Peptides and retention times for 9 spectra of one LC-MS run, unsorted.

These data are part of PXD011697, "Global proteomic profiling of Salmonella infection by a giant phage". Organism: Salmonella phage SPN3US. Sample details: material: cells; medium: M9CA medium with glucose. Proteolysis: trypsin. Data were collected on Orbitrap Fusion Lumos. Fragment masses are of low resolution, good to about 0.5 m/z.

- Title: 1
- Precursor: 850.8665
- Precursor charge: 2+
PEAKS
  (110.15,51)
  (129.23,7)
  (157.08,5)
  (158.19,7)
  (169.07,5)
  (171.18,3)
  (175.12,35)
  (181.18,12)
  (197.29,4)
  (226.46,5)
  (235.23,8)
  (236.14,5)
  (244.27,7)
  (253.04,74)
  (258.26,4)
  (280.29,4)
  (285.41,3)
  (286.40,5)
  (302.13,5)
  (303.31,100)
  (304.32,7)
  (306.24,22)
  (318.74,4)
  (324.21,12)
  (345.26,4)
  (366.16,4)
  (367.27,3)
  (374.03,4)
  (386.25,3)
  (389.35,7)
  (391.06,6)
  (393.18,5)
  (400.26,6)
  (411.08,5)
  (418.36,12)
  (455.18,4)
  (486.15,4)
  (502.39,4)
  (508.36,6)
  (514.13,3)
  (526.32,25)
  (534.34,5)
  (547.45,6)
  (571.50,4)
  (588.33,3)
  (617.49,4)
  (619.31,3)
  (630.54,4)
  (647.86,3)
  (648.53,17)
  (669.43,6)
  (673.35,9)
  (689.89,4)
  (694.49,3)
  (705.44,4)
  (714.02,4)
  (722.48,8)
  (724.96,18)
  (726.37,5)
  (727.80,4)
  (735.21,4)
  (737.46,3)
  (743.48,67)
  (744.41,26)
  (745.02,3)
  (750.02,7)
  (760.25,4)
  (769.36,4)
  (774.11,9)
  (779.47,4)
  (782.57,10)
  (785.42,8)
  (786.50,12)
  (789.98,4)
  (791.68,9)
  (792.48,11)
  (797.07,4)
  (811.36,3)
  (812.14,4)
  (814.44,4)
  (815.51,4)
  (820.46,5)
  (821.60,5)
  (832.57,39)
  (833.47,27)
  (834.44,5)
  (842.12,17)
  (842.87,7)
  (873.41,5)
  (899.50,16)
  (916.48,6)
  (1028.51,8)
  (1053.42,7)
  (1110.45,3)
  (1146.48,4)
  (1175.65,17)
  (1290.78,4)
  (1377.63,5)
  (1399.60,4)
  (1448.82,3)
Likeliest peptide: HDASDFENHTEDKR (0.99)
Annotated peaks:
158.19  y_1-NH3
175.12  y_1
235.23  b_2-H2O
253.04  b_2
303.31  y_2
306.24  b_3-H2O
324.21  b_3
393.18  b_4-H2O
418.36  y_3
508.36  b_5-H2O
526.32  b_5
547.45  y_4
588.33  y_9^2
648.53  y_5
673.35  b_6
724.96  y_12^2
782.57  y_13^2
785.42  y_6
842.12  parent-H2O^2
899.50  y_7
916.48  b_8
1028.51  y_8
1053.42  b_9
1175.65  y_9
1377.63  y_11
1448.82  y_12
Recorded at 33.1 min

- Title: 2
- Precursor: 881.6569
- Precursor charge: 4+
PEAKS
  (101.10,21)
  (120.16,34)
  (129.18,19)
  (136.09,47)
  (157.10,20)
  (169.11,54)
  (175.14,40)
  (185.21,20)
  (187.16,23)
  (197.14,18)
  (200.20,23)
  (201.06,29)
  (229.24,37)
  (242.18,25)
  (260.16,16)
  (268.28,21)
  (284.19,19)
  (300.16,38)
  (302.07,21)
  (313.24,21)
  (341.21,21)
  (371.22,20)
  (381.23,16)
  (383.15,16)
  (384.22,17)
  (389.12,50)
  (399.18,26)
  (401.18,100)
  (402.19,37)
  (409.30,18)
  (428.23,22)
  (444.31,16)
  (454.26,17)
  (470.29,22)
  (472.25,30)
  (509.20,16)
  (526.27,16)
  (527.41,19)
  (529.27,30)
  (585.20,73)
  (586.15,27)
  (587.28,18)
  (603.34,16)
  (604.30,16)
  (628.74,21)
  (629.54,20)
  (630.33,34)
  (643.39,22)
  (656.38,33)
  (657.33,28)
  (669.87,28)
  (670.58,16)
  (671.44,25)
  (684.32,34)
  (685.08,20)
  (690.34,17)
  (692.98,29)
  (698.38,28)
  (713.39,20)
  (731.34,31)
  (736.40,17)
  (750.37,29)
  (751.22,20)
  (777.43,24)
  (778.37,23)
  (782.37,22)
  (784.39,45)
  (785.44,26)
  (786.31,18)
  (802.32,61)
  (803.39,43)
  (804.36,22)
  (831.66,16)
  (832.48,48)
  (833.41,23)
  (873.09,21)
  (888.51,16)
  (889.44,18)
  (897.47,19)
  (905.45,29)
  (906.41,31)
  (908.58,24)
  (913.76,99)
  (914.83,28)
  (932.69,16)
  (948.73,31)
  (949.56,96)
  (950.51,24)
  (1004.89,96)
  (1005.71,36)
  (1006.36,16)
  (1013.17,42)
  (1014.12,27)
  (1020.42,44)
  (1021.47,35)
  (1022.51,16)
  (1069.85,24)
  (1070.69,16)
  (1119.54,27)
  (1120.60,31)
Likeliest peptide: LDAATMQAPVSDADIQAYYDQHVDQFTQPER (0.99)
Annotated peaks:
120.16  imm F
136.09  imm Y
157.10  y_1-H2O
175.14  y_1
201.06  y_3^2 or a_2
229.24  b_2
300.16  b_3
371.22  b_4
384.22  y_3-NH3
401.18  y_3
402.19  y_3 13C
454.26  b_5-H2O
472.25  b_5
529.27  y_4
603.34  b_6
630.33  y_5
692.98  y_11^2
713.39  b_7-H2O or y_17^3
731.34  b_7
750.37  b_15^2 or y_12^2
777.43  y_6
784.39  b_8-H2O
785.44  b_8-H2O 13C
802.32  b_8
905.45  y_7
948.73  y_15^2
1013.17  y_16^2 or b_19^2
1020.42  y_8
1021.47  y_8 13C
1119.54  y_9
Recorded at 85.2 min

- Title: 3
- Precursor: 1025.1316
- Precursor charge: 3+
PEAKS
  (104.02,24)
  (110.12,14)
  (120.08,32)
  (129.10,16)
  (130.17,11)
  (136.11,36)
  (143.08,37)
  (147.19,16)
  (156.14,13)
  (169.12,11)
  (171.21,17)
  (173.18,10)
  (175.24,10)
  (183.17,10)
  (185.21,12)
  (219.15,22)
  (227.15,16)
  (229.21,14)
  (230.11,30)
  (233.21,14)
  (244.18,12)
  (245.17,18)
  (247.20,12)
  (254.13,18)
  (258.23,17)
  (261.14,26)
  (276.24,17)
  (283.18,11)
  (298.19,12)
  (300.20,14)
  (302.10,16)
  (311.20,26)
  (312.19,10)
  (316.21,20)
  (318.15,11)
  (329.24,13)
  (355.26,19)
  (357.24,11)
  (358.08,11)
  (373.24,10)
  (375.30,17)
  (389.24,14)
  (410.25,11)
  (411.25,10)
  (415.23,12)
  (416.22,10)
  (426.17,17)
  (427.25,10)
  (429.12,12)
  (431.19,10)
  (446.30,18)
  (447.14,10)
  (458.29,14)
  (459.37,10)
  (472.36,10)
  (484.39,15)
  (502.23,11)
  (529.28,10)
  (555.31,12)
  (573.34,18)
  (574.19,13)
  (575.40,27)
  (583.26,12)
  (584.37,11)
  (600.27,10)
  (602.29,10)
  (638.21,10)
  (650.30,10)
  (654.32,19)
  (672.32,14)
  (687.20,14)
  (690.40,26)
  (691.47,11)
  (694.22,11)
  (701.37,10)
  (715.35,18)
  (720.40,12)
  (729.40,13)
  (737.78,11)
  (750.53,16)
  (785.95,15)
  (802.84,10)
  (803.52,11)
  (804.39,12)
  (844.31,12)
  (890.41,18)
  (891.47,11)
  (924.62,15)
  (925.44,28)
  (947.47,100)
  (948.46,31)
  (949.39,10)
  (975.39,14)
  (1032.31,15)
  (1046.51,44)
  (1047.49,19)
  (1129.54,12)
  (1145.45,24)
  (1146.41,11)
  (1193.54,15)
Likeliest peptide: GIMEGEYDHLPEQAFYM[Oxidation]VGSIDEAVEK (0.99)
Annotated peaks:
104.02  imm M
110.12  imm H
120.08  imm F
129.10  y_1-H2O
136.11  imm Y
143.08  a_2
147.19  y_1
171.21  b_2
276.24  y_2
302.10  b_3
357.24  y_3-H2O
375.30  y_3
431.19  b_4
446.30  y_4
573.34  b_10^2
575.40  y_5
672.32  y_6-H2O
690.40  y_6
691.47  y_6 13C
750.53  b_13^2
785.95  b_14^2
803.52  y_7
890.41  y_8
891.47  y_8 13C
947.47  y_9
948.46  y_9 13C
1032.31  b_9
1046.51  y_10
1047.49  y_10 13C
1145.45  b_10
1146.41  b_10 13C
1193.54  y_11
Recorded at 94.1 min

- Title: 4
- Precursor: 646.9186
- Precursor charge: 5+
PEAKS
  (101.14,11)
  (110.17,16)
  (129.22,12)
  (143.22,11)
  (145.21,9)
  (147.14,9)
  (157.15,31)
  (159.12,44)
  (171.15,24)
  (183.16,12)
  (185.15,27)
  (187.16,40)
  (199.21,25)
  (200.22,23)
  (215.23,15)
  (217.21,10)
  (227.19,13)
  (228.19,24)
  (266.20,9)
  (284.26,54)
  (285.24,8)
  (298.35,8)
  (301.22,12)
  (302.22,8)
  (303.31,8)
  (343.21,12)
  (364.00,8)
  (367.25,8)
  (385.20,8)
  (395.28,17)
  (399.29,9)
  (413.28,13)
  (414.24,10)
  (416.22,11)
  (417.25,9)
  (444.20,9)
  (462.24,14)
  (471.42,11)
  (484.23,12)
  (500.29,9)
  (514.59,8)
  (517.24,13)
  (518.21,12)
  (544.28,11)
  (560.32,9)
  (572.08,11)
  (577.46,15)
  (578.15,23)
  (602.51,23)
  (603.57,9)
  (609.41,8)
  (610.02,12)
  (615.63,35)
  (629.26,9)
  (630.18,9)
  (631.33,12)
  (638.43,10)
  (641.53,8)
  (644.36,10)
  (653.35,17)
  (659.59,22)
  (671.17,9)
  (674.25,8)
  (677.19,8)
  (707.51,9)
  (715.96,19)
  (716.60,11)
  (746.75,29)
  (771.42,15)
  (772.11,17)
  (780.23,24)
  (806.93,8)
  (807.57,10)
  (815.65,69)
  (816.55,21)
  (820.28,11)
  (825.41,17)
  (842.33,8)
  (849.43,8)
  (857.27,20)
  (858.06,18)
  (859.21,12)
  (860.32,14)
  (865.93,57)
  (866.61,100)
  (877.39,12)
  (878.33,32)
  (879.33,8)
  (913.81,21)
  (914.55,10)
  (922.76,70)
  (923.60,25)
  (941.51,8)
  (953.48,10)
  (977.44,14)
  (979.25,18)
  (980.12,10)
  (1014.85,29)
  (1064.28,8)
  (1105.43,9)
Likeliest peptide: DANDTGSTDVQVALLTAQINHLQGHFAEHK (0.90)
Annotated peaks:
110.17  imm H
147.14  y_1
159.12  a_2
187.16  b_2
266.20  y_2-H2O
284.26  y_2
301.22  b_3
413.28  y_3
416.22  b_4
484.23  y_4
517.24  b_5
615.63  y_16^3
631.33  y_5
815.65  y_14^2
825.41  y_7
849.43  a_9
860.32  b_9-NH3
865.93  y_15^2
877.39  b_9
922.76  y_16^2
953.48  y_8
979.25  y_17^2
1014.85  y_18^2 or b_20^2
1064.28  y_19^2
Recorded at 87.7 min

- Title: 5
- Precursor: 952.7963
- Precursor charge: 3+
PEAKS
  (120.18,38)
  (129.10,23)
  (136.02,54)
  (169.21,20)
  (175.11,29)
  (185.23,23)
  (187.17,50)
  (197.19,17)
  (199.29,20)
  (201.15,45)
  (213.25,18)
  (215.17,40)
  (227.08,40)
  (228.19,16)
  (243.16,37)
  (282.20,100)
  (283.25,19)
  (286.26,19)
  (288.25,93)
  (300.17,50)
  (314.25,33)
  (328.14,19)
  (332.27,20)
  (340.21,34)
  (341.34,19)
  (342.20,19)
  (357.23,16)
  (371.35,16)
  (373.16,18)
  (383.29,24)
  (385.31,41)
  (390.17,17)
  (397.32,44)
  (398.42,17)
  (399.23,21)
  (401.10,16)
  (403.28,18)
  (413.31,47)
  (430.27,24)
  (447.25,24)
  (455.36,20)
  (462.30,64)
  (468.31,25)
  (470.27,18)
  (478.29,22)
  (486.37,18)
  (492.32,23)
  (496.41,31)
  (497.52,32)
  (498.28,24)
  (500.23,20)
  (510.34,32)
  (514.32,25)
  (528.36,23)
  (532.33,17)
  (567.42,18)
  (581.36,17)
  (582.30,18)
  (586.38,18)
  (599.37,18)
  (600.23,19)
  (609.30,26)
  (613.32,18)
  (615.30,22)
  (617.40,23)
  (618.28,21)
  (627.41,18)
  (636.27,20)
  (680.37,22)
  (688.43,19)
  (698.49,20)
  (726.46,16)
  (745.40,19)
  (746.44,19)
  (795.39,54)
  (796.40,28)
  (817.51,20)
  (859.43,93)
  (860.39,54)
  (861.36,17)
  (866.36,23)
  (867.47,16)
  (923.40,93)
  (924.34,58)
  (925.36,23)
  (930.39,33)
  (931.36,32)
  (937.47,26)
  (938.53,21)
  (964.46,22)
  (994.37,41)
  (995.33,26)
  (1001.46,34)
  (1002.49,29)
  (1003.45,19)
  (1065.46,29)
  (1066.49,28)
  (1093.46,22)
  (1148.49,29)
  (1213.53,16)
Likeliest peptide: VSLITLASDPELYNQFAAPM[Oxidation]M[Oxidation]EDLR (0.99)
Annotated peaks:
120.18  imm F
136.02  imm Y
175.11  y_1
187.17  b_2
282.20  b_3-H2O
288.25  y_2
300.17  b_3
340.21  y_5^2
403.28  y_3
413.31  b_4
462.30  y_7^2
486.37  a_5
514.32  b_5
532.33  y_4
627.41  b_6
698.49  b_7
923.40  y_7
924.34  y_7 13C
930.39  y_15^2
994.37  y_8
995.33  y_8 13C
1065.46  y_9
Recorded at 98.3 min

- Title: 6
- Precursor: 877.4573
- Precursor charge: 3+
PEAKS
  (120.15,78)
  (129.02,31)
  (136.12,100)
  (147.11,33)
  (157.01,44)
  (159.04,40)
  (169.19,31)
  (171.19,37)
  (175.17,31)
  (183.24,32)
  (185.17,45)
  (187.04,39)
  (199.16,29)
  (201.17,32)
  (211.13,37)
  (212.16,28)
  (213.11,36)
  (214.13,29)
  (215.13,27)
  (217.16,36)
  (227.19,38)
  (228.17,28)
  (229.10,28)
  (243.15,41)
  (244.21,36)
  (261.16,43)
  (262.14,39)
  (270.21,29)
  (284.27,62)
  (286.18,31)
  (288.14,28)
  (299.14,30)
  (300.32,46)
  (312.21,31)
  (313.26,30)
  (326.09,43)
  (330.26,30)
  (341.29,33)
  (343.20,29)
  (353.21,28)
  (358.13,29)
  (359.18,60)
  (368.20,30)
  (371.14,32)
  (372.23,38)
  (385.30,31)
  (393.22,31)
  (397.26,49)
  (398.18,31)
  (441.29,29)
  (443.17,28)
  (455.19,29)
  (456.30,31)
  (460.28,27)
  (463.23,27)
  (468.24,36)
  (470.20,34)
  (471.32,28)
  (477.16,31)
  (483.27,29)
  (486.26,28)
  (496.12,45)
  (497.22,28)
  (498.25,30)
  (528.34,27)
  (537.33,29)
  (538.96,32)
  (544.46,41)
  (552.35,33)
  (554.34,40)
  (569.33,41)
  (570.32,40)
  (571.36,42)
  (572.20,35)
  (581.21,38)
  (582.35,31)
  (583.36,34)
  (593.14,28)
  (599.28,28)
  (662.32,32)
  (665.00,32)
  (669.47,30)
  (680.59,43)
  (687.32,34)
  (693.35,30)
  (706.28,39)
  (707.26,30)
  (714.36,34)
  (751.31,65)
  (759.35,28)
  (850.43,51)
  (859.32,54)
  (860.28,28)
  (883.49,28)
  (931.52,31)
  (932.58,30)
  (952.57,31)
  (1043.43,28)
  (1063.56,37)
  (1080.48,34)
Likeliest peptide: IDAVVASLAAWNDQLNVVAQNYQK (0.99)
Annotated peaks:
136.12  imm Y
147.11  y_1
159.04  imm W
201.17  a_2
229.10  b_2
498.25  b_5
552.35  y_4
569.33  b_6
751.31  y_6
850.43  y_7
883.49  a_10
1063.56  y_9
Recorded at 126.8 min

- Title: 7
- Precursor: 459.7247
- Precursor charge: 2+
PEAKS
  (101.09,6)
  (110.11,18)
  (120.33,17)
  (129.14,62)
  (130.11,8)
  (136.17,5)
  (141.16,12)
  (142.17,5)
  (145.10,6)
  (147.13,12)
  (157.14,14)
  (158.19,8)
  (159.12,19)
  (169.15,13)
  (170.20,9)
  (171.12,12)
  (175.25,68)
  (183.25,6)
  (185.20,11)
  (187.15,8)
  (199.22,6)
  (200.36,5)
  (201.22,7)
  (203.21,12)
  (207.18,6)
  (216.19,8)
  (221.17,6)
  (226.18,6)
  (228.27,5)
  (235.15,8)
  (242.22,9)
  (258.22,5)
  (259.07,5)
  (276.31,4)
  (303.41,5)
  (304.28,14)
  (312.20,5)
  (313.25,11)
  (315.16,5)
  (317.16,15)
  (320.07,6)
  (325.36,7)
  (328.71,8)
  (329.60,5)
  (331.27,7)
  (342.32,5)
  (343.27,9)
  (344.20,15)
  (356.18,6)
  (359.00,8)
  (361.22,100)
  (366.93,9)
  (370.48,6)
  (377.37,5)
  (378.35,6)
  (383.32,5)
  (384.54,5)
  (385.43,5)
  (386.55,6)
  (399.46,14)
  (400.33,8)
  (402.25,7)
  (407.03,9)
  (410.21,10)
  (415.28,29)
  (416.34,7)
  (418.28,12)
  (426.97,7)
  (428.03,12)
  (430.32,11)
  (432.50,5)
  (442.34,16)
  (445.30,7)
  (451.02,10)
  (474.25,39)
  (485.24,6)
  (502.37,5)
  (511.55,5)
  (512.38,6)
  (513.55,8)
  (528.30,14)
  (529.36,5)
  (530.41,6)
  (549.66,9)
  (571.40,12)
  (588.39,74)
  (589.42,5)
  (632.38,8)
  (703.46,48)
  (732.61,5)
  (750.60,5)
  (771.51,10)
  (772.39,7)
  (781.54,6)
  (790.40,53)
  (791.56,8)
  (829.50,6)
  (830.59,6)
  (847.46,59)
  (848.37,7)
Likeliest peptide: AGSDNIWR (0.99)
Annotated peaks:
101.09  a_2
129.14  b_2
157.14  y_1-H2O
159.12  imm W
175.25  y_1
216.19  b_3
313.25  b_4-H2O
331.27  b_4
343.27  y_2-H2O
344.20  y_2-NH3
361.22  y_2
445.30  b_5
451.02  parent-H2O^2
474.25  y_3
588.39  y_4
589.42  y_4 13C
703.46  y_5
790.40  y_6
791.56  y_6 13C
829.50  y_7-H2O
847.46  y_7
848.37  y_7 13C
Recorded at 36.7 min

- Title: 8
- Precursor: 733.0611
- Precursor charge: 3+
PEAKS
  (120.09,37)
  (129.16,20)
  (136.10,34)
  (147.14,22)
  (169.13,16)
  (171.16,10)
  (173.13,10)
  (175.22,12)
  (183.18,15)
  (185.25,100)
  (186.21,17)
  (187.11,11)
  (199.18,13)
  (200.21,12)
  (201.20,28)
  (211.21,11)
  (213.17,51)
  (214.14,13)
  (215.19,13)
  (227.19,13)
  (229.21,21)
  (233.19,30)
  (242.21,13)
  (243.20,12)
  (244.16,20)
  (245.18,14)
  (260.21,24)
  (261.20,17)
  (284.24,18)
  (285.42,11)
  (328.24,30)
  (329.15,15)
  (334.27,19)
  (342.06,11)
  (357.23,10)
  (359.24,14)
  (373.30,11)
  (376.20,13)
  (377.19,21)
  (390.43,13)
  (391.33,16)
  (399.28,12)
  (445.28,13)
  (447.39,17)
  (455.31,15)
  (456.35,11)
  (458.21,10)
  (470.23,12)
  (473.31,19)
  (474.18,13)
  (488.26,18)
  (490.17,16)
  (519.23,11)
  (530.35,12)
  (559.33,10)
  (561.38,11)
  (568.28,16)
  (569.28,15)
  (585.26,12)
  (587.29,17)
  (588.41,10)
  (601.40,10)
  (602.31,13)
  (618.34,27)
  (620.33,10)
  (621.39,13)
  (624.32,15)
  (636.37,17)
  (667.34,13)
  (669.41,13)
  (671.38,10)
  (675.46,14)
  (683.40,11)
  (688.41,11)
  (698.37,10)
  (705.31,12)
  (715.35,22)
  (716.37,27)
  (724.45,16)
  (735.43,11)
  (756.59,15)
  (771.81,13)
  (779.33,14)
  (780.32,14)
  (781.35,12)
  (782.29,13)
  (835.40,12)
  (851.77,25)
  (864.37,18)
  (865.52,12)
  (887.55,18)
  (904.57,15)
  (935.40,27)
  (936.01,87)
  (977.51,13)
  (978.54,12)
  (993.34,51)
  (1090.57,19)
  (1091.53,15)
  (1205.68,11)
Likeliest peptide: VLDPAC[Carbamidomethyl]GSGHILIEVYNVLK (0.99)
Annotated peaks:
129.16  y_1-H2O
136.10  imm Y
147.14  y_1
185.25  a_2
213.17  b_2
242.21  y_2-H2O
260.21  y_2
328.24  b_3
359.24  y_3
455.31  y_4-H2O
473.31  y_4
636.37  y_5
667.34  b_13^2
735.43  y_6
977.51  y_8
993.34  y_18^2
1090.57  y_9
1091.53  y_9 13C
Recorded at 101.3 min

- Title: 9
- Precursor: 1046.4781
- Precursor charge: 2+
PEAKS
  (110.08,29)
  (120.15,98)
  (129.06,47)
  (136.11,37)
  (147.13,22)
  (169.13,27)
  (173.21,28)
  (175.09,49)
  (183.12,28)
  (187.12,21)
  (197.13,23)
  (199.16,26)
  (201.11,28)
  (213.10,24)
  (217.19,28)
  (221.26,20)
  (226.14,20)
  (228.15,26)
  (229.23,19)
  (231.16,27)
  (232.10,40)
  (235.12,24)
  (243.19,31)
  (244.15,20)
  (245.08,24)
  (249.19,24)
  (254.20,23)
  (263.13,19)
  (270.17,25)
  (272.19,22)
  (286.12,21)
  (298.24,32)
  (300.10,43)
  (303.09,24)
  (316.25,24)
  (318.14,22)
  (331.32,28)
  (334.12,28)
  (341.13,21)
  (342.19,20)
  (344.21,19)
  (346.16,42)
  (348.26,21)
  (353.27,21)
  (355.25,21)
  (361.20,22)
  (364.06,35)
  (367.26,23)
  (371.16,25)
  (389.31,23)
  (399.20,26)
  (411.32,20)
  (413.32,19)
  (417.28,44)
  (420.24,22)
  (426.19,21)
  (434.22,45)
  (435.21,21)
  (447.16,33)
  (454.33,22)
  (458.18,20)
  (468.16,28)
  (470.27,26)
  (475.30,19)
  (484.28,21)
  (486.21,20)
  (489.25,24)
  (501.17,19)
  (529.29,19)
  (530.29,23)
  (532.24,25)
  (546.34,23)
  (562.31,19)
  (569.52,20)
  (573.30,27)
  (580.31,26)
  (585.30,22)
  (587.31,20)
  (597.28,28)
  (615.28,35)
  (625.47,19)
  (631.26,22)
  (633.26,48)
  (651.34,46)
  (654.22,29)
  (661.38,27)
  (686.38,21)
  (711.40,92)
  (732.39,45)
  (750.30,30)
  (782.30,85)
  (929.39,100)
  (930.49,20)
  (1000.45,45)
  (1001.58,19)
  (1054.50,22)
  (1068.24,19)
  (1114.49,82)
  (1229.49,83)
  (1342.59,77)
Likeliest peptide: ADFTDTVIDNAFAGGYMAGR (0.99)
Annotated peaks:
120.15  imm F
136.11  imm Y
169.13  b_2-H2O
175.09  y_1
187.12  b_2
232.10  y_2
286.12  y_3-NH3
303.09  y_3
334.12  b_3
434.22  y_4
435.21  b_4
532.24  b_5-H2O
597.28  y_5
615.28  y_12^2
633.26  b_6-H2O
651.34  b_6
654.22  y_6
711.40  y_7
732.39  b_7-H2O
750.30  b_7
782.30  y_8
929.39  y_9
930.49  y_9 13C
1000.45  y_10
1001.58  y_10 13C
1114.49  y_11
1229.49  y_12
1342.59  y_13
Recorded at 90.2 min